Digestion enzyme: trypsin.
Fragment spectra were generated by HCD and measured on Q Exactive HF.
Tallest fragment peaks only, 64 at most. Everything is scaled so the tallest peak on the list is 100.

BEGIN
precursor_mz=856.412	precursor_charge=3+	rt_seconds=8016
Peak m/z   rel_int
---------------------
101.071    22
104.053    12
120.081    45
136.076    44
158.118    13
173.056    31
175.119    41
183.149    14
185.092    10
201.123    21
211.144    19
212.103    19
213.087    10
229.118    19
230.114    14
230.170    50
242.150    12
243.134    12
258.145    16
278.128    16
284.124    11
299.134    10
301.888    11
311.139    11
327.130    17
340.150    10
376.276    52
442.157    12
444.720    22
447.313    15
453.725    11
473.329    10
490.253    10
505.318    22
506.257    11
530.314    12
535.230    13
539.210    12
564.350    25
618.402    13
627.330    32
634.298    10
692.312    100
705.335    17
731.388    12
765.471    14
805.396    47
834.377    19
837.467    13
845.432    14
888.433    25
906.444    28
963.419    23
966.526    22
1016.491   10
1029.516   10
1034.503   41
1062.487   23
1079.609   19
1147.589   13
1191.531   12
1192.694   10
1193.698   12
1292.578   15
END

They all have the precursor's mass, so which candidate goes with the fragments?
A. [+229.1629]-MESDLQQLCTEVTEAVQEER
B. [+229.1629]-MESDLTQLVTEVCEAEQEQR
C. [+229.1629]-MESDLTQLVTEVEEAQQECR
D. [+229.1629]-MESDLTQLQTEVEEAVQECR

The answer is D, [+229.1629]-MESDLTQLQTEVEEAVQECR. Totals of matched b and y ions: 4 for A, 7 for B, 9 for C and 16 for D.

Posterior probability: 99%
Interpreted peaks: 101.071 Q immonium | 104.053 M immonium | 175.119 y1 | 230.170 intact tag | 278.128 y2 | 490.253 b2 | 535.230 y4 | 634.298 y5 | 692.312 b4 | 705.335 y6 | 805.396 b5 | 834.377 y7 | 888.433 b6-H2O | 906.444 b6 | 963.419 y8 | 1016.491 b7-H2O | 1034.503 b7 | 1062.487 y9 | 1147.589 b8 | 1191.531 y10 | 1292.578 y11